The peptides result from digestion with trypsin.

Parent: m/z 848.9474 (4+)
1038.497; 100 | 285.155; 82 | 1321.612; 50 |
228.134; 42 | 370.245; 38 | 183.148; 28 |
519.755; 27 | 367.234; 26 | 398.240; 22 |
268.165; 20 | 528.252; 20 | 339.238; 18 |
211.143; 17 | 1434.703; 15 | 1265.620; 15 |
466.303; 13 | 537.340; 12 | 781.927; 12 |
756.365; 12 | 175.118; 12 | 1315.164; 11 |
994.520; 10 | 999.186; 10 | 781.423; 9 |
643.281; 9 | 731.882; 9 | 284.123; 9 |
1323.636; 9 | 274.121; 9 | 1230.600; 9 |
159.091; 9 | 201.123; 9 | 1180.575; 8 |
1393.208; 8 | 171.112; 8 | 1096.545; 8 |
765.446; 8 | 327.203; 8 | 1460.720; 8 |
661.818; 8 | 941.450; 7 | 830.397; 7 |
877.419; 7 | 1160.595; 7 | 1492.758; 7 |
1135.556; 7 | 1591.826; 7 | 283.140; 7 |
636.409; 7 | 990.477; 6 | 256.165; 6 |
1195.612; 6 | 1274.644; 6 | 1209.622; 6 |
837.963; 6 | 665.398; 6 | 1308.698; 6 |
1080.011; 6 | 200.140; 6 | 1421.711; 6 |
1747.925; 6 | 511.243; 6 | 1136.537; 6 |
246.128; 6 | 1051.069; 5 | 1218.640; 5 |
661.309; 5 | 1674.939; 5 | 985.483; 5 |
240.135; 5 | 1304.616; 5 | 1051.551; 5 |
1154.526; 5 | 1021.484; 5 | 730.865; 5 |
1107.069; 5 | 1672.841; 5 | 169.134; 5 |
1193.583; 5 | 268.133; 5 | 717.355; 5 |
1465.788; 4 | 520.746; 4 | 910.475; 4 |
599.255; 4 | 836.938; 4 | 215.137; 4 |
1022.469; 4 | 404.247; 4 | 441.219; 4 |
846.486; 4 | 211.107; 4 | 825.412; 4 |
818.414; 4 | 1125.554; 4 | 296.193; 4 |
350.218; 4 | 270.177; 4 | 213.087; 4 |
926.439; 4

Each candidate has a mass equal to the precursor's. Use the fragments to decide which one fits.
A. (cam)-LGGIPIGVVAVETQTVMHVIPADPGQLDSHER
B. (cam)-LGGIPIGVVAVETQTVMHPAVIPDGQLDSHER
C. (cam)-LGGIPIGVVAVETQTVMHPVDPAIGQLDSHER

A, i.e. (cam)-LGGIPIGVVAVETQTVMHVIPADPGQLDSHER. Number of matched b and y ions: 21 for A, 16 for B and 17 for C.

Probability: 0.85
What each peak is: 171.112 b1; 175.118 y1; 183.148 internal-IP-CO; 200.140 a2; 201.123 internal-TV; 211.143 internal-IP; 213.087 internal-DP; 228.134 b2; 256.165 internal-GVV; 268.165 internal-GIP; 283.140 internal-PGQ; 284.123 internal-PAD; 285.155 b3; 327.203 internal-GVVA; 350.218 internal-HVI; 367.234 internal-PIGV; 370.245 a4; 398.240 b4; 441.219 y3; 466.303 internal-PIGVV; 511.243 y9-NH3^2+; 519.755 y9^2+; 528.252 y4; 537.340 internal-PIGVVA; 643.281 y5; 661.309 y12^2+; 665.398 b7; 756.365 y6; 941.450 y8; 999.186 y28^3+; 1021.484 y9-NH3; 1038.497 y9; 1180.575 y21^2+; 1265.620 y23^2+; 1315.164 y24^2+; 1321.612 y12; 1393.208 y26^2+; 1434.703 y13